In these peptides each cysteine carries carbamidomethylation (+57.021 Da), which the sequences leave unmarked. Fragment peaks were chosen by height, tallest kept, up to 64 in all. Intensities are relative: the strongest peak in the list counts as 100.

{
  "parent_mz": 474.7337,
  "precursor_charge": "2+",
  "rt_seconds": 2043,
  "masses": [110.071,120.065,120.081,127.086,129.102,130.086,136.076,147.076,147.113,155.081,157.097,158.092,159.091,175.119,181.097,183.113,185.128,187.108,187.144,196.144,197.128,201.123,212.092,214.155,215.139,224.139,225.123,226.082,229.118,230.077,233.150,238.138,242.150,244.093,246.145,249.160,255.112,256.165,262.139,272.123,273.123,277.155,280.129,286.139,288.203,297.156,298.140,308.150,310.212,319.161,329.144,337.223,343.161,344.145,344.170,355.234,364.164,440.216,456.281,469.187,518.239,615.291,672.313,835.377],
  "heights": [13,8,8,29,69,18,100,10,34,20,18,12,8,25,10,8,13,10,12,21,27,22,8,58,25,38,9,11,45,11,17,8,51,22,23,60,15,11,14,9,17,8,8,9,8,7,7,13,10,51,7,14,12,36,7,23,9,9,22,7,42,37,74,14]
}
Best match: LYGPPGCGK
Assignment confidence: very strong, 99%
Elemental formula: C42H65N11O12S; Share of listed intensity explained: 36%; Specificity: one end was not made by the enzyme; Residues the ladder does not order: P5-G6, C7-G8
Fragment ions:
- y1-H2O, 129.102
- y1-NH3, 130.086
- Imm-Y, 136.076
- y1, 147.113
- y2-NH3, 187.108
- a2, 249.160
- b2, 277.155
- y6^2+, 308.150
- y3, 364.164
- internal PPGCG, 469.187
- y5, 518.239
- y6, 615.291
- y7, 672.313
- y8, 835.377

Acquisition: organism=Bos taurus. Experimental condition: material: rod outer segment membranes. Protease used: trypsin. MS2 spectra: HCD, acquired on Orbitrap Exploris 480.